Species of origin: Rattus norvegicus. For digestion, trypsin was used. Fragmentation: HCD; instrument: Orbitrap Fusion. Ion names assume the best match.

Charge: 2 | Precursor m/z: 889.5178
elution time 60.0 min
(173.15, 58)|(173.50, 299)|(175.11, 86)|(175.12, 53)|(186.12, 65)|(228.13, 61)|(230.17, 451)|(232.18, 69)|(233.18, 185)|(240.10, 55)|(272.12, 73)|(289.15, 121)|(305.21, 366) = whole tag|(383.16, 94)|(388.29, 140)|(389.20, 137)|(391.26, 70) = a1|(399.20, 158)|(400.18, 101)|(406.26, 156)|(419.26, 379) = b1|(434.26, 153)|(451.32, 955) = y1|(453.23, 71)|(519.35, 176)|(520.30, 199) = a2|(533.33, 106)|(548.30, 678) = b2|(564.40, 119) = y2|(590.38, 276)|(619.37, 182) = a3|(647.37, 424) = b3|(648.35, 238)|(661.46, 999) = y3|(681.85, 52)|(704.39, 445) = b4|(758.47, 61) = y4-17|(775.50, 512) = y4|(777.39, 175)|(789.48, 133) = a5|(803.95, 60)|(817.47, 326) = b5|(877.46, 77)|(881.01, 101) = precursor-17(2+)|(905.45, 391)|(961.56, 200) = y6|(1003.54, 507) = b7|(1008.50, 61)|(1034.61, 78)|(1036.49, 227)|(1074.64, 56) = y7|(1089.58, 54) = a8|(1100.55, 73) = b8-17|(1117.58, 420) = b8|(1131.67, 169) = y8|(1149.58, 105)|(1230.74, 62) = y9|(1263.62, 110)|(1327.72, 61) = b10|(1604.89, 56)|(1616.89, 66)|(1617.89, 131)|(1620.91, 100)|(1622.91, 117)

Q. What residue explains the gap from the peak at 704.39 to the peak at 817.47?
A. For a gap of 113.08, the match is leucine or isoleucine (L/I), with residue mass 113.08.

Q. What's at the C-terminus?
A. Lysine, K.

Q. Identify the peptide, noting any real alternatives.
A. (+304.21)-NEVGLADNPLK(+304.21) (almost certain)

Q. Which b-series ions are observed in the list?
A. b1, b2, b3, b4, b5, b7, b8 and b10.

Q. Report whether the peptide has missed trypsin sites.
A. Count: 0.